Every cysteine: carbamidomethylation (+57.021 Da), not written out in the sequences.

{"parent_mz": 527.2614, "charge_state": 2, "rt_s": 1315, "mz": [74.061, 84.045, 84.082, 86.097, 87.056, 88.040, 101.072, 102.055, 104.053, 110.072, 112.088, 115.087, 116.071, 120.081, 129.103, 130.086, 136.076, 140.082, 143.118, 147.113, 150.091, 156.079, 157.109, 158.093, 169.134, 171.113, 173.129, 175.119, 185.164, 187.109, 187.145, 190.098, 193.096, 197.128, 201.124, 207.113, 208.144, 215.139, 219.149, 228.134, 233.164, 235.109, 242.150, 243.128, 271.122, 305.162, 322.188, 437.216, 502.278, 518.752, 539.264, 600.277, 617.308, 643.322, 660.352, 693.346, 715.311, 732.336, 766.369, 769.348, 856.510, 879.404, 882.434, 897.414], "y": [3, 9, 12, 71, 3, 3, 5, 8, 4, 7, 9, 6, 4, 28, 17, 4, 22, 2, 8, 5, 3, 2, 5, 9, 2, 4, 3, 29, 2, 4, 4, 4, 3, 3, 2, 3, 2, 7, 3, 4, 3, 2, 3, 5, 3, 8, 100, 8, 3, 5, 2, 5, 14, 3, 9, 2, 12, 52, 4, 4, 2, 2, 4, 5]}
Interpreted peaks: y1 at 175.12, y2 at 322.19, y3 at 437.22, y6 at 766.37, y7 at 897.41, b4 at 502.28, b5 at 617.31, b6 at 732.34, b7 at 879.40, y1-H2O at 157.11, y1-NH3 at 158.09, y2-NH3 at 305.16, b2-NH3 at 271.12, b4-NH3^2 at 243.13, b5-NH3 at 600.28, b6-NH3 at 715.31, parent-NH3^2 at 518.75, TL-CO internal at 187.15, TL-H2O internal at 197.13, TL internal at 215.14, T immonium at 74.06, L/I immonium at 86.10, D immonium at 88.04, M immonium at 104.05, R-NH3 immonium at 112.09, F immonium at 120.08
Proposed sequence: RMTLDDFR
Confidence in the match: very strong
Next best: none in contention
PTMs: none; Formula: C44H72N14O14S; Precursor mass error: +0.9 ppm

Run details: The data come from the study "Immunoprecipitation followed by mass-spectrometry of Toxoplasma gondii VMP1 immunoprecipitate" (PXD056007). Sample source (organism): Toxoplasma gondii RH. Enzyme: trypsin. Instrument: Q Exactive HF; fragmentation: HCD.